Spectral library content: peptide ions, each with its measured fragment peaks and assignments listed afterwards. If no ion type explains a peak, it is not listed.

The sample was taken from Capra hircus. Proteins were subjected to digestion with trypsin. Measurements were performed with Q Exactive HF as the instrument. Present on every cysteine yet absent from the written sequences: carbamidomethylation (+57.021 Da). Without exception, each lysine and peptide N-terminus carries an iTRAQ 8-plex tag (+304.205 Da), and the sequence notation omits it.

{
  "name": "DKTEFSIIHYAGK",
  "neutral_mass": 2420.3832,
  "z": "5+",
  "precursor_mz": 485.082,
  "mz": [102.055, 110.071, 136.076, 305.208, 414.213, 420.236, 426.769, 440.250, 451.319, 468.289, 477.297, 508.335, 532.807, 541.815, 579.375, 596.851, 606.354, 615.344, 649.865, 658.867, 715.402, 742.435, 879.496],
  "intensity": [26, 100, 20, 23, 5, 50, 47, 20, 23, 31, 19, 26, 4, 28, 26, 8, 3, 5, 12, 10, 5, 27, 14],
  "annotation": ["immonium E", "immonium H", "immonium Y", "tag ion", "internal-IHY", "b1", "b2++", "y5++", "y1", "b3-H2O++", "b3++", "y2", "b4-H2O++", "b4++", "y3", "y8++", "b5-H2O++", "b5++", "b6-H2O++", "b6++", "b7++", "y4", "y5"]
}
P(correct): 99%